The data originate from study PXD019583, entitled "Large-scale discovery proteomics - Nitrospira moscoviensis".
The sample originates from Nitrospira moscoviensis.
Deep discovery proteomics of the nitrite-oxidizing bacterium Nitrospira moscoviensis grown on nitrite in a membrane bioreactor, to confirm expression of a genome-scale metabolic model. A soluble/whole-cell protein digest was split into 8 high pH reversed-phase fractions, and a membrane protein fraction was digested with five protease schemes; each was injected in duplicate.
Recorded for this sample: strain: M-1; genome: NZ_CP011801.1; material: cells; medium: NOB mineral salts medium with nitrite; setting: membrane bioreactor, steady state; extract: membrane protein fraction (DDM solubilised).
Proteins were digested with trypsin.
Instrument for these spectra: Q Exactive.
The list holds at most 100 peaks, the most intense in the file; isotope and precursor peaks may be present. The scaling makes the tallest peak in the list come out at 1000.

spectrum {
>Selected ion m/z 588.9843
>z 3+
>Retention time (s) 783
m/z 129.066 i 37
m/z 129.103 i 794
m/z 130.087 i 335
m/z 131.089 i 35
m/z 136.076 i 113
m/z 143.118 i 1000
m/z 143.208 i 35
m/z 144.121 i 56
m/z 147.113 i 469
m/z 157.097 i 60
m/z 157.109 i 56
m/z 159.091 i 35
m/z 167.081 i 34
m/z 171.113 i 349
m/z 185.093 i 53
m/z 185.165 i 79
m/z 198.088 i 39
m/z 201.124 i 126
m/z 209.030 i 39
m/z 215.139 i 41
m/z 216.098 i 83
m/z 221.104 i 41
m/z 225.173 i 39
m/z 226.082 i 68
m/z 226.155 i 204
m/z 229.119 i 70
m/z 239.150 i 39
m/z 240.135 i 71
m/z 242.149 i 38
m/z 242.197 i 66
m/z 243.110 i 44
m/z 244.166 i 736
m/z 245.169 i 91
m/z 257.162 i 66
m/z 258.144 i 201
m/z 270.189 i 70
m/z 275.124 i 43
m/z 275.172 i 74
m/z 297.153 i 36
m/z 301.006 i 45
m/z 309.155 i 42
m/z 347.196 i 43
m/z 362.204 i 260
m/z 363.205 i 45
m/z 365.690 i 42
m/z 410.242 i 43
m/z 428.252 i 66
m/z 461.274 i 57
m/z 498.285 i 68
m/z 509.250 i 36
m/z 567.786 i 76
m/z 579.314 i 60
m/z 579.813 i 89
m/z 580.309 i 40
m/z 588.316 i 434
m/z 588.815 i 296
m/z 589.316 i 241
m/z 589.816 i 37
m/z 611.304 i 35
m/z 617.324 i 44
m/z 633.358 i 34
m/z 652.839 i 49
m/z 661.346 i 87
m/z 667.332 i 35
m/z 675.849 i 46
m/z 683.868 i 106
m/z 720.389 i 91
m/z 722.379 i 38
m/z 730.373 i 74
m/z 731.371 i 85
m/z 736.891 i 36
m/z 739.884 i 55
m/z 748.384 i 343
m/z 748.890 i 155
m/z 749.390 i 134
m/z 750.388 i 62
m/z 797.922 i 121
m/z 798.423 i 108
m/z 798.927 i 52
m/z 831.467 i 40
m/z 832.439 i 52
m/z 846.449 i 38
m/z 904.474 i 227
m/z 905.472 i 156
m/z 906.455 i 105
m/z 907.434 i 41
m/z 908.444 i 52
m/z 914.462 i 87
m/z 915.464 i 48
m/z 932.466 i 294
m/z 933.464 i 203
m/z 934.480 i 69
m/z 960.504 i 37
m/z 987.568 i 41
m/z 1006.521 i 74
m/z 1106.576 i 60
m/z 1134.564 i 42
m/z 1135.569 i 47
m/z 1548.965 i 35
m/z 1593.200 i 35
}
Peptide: GLVENQHRLEQVSQK (confidence 0.99)
Mods: none; Chemical formula: C74H125N25O25; Error: +1.8 ppm; Matched intensity: 45%; Cleavages seen: 9 of 14; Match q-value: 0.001; Source protein: Putative Tol-Pal system protein YbgF (Modular protein) (NITMOv2_3694, A0A0K2GGL8); Observed mass: 1763.931 Da
Peak labels:
| m/z | ion |
|---|---|
| 143.118 | a2 |
| 129.103 | y1-H2O |
| 147.113 | y1 |
| 171.113 | b2 |
| 748.384 | y12++ |
| 130.087 | y1-NH3 |
| 362.204 | y3 |
| 258.144 | y2-NH3 |
| 748.890 | y12++ isotope |
| 749.390 | y12++ 2nd isotope |
| 797.922 | y13++ |
| 798.423 | y13++ isotope |
| 683.868 | y11++ |
| 579.813 | b10-H2O++ |
| 275.172 | y2 |
| 934.480 | b8 |
| 257.162 | y2-H2O |
| 461.274 | y4 |
| 144.121 | a2 isotope |
| 739.884 | y12-NH3++ |
| 798.927 | y13++ 2nd isotope |
| 652.839 | b11++ |
| 363.205 | y3 isotope |
| 987.568 | y8 |
| 831.467 | y7 |
| 736.891 | b13-H2O++ |
| 131.089 | y1-NH3 isotope |